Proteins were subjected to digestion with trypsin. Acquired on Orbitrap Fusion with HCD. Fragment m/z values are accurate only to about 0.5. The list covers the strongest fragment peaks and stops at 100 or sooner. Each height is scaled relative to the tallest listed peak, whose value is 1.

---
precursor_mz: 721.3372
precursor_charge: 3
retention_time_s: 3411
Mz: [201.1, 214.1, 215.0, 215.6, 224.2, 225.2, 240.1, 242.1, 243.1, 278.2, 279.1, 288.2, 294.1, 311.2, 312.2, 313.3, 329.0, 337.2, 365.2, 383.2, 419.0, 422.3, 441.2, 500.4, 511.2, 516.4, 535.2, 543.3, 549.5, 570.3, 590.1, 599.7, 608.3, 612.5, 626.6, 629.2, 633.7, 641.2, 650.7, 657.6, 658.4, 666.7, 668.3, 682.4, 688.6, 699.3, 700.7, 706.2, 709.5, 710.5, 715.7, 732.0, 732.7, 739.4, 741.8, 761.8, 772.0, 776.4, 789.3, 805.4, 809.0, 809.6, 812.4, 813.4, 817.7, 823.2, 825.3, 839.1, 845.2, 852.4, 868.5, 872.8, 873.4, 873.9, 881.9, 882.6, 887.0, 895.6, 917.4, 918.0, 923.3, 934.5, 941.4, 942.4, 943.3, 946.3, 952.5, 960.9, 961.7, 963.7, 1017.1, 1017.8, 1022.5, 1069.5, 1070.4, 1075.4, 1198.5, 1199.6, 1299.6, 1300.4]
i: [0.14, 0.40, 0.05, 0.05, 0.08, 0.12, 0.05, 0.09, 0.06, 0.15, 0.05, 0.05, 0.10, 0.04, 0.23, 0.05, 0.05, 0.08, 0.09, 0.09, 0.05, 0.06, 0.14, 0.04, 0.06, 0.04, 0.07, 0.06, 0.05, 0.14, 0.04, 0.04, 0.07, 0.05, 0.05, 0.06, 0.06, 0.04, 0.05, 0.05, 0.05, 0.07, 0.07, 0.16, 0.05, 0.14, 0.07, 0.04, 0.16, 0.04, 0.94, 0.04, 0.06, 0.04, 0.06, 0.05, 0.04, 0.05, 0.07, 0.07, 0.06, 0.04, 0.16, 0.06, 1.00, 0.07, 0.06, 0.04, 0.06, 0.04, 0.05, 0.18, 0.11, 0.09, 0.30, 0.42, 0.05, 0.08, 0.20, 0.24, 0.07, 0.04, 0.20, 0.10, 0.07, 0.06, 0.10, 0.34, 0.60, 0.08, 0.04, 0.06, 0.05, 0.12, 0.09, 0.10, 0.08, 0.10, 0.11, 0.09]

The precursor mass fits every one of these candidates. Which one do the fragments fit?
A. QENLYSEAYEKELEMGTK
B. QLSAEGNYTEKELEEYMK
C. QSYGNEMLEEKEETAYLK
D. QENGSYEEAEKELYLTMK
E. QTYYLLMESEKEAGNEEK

Option: B; peptide: QLSAEGNYTEKELEEYMK. Tally of matched b and y ions: 4 for A, 24 for B, 3 for C, 7 for D and 3 for E.

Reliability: 99%
Assigned peaks: 214.1 a2, 224.2 b2-H2O, 225.2 b2-NH3, 242.1 b2, 278.2 y2, 311.2 b3-H2O, 312.2 b3-NH3, 383.2 b4-NH3, 441.2 y3, 511.2 b5-H2O, 570.3 y4, 682.4 b7-H2O, 699.3 y5, 715.7 p-H2O+++, 732.0 y11++, 812.4 y6, 813.4 y6 isotope, 817.7 y13++, 881.9 y14++, 917.4 y15++, 941.4 y7, 942.4 y7 isotope, 960.9 y16++, 1069.5 y8, 1070.4 y8 isotope, 1075.4 b10-H2O, 1198.5 y9, 1299.6 y10, 1300.4 y10 isotope